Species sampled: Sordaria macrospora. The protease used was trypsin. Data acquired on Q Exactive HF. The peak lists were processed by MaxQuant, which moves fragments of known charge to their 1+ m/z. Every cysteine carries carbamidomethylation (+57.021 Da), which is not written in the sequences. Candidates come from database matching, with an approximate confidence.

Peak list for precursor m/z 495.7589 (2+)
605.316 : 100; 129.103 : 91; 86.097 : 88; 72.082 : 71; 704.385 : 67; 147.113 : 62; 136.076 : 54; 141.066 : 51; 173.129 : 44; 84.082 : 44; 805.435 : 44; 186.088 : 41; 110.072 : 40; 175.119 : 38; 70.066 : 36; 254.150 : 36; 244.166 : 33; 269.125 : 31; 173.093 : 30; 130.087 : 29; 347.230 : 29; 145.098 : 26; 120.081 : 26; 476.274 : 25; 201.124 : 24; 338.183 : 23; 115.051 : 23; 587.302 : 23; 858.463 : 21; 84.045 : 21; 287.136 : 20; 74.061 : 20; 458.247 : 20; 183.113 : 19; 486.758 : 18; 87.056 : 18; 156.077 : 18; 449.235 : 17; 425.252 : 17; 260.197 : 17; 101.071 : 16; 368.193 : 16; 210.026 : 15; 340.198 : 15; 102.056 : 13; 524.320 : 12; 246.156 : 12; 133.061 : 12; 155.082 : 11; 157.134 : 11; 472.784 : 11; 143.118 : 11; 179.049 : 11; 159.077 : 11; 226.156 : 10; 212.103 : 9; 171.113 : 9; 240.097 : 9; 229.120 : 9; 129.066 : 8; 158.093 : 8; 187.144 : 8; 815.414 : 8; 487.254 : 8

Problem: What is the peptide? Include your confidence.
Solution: GGATVEESLK
Conf.: confident

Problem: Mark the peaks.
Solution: 72.08: immonium V; 74.06: immonium T; 84.05: immonium E-H2O; 84.08: immonium K-NH3; 86.10: immonium L/I; 87.06: a2; 101.07: internal-GA-CO; 102.06: immonium E; 115.05: b2; 129.07: internal-GA; 129.10: y1-H2O; 130.09: y1-NH3; 145.10: internal-AT-CO; 147.11: y1; 155.08: internal-AT-H2O; 158.09: a3; 173.09: internal-AT; 173.13: internal-TV-CO; 183.11: internal-TV-H2O; 186.09: b3; 201.12: internal-TV; 229.12: internal-VE; 260.20: y2; 269.13: b4-H2O; 287.14: b4; 347.23: y3; 368.19: b5-H2O; 458.25: y9-H2O²⁺; 476.27: y4; 486.76: prec-H2O²⁺; 587.30: y5-H2O; 605.32: y5; 704.39: y6; 805.44: y7; 858.46: y8-H2O

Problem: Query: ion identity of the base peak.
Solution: The peak at m/z 605.316 is the ion y5, which here means the last 5 residues (EESLK), charge 1+.